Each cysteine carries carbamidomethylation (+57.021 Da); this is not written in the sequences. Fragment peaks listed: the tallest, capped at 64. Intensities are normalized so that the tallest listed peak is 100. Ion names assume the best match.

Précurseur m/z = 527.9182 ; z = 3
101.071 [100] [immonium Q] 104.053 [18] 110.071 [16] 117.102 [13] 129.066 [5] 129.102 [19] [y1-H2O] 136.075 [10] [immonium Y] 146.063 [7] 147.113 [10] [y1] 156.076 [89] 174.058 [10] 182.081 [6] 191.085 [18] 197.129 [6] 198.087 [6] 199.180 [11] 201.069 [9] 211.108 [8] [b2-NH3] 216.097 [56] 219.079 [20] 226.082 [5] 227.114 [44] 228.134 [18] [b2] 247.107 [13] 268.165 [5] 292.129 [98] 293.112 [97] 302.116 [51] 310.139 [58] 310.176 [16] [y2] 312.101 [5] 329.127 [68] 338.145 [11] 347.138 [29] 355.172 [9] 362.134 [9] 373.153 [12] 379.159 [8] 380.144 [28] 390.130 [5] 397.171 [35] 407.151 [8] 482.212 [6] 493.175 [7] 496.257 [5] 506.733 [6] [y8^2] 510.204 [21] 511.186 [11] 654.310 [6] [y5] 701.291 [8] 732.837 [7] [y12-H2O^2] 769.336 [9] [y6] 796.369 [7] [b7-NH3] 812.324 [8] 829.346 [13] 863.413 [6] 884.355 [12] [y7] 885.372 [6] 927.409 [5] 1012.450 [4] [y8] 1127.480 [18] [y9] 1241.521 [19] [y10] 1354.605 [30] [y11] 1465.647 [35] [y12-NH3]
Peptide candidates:
1) VQINDKDDTNEYK, 99%
Calculated monoisotopic mass: 1580.7318 Da | Precursor error: +0.6 ppm | Share of listed intensity explained: 25% | Cleavages seen: 9 of 12 | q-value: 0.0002 | Precursor neutral mass: 1580.733 Da

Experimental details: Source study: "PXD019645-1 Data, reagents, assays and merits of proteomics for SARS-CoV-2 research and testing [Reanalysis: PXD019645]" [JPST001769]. Digestion protease: trypsin. Acquisition was done on Orbitrap Fusion Lumos.